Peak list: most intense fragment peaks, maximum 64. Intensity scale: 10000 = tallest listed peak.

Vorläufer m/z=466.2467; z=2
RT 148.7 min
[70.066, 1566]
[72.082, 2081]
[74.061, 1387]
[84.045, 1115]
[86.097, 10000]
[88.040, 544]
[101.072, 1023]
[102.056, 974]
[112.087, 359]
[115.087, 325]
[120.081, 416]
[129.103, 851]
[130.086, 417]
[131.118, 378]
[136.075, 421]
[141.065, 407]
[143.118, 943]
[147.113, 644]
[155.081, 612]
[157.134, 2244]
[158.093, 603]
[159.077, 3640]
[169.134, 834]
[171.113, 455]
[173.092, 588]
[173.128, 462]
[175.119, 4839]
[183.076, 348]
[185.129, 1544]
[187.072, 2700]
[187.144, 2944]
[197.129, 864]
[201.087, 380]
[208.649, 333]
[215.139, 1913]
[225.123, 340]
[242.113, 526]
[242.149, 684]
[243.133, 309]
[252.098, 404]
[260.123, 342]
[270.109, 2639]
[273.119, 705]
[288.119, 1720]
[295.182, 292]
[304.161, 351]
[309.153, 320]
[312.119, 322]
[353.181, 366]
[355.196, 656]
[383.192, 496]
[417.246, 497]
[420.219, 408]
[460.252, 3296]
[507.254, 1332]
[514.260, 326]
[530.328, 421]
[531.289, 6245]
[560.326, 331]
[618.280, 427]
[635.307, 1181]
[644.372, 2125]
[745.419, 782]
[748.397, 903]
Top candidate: DATLAGLDR
Posterior probability: 0.99
Mods: none; Formula: C38H66N12O15; Theoretical neutral mass: 930.4771 Da; Precursor error: +1.9 ppm; Matched intensity: 71%; Bond coverage: 5 of 8; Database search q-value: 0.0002; Protein match: enoyl-CoA hydratase (HADHA, A0ABI7XMS2); Species: Felis catus; Precursor neutral mass: 930.479 Da
Identified fragments:
[70.066, 1566] = n/a
[72.082, 2081] = n/a
[74.061, 1387] = Imm-T
[84.045, 1115] = n/a
[86.097, 10000] = Imm-L/I
[88.040, 544] = a1
[101.072, 1023] = n/a
[102.056, 974] = n/a
[112.087, 359] = Imm-R-NH3
[115.087, 325] = n/a
[120.081, 416] = n/a
[129.103, 851] = n/a
[130.086, 417] = n/a
[131.118, 378] = n/a
[136.075, 421] = n/a
[141.065, 407] = n/a
[143.118, 943] = int(GL-CO)
[147.113, 644] = n/a
[155.081, 612] = int(AT-H2O)
[157.134, 2244] = int(LA-CO)
[158.093, 603] = y1-NH3
[159.077, 3640] = a2
[169.134, 834] = n/a
[171.113, 455] = int(GL)
[173.092, 588] = int(AT)
[173.128, 462] = n/a
[175.119, 4839] = y1
[183.076, 348] = n/a
[185.129, 1544] = int(LA)
[187.072, 2700] = b2
[187.144, 2944] = int(TL-CO)
[197.129, 864] = int(TL-H2O)
[201.087, 380] = n/a
[208.649, 333] = n/a
[215.139, 1913] = int(TL)
[225.123, 340] = n/a
[242.113, 526] = n/a
[242.149, 684] = int(LAG)
[243.133, 309] = n/a
[252.098, 404] = n/a
[260.123, 342] = a3
[270.109, 2639] = b3-H2O
[273.119, 705] = y2-NH3
[288.119, 1720] = b3
[295.182, 292] = n/a
[304.161, 351] = n/a
[309.153, 320] = n/a
[312.119, 322] = n/a
[353.181, 366] = n/a
[355.196, 656] = n/a
[383.192, 496] = b4-H2O
[417.246, 497] = n/a
[420.219, 408] = n/a
[460.252, 3296] = y4
[507.254, 1332] = n/a
[514.260, 326] = y5-NH3
[530.328, 421] = n/a
[531.289, 6245] = y5
[560.326, 331] = n/a
[618.280, 427] = n/a
[635.307, 1181] = n/a
[644.372, 2125] = y6
[745.419, 782] = y7
[748.397, 903] = n/a

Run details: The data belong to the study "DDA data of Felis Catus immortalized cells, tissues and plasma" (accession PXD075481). The sample comes from Felis catus. Recorded for this sample: material: brain tissue; health: healthy. Proteolysis was carried out with trypsin. Data were collected with HCD fragmentation on Q Exactive HF.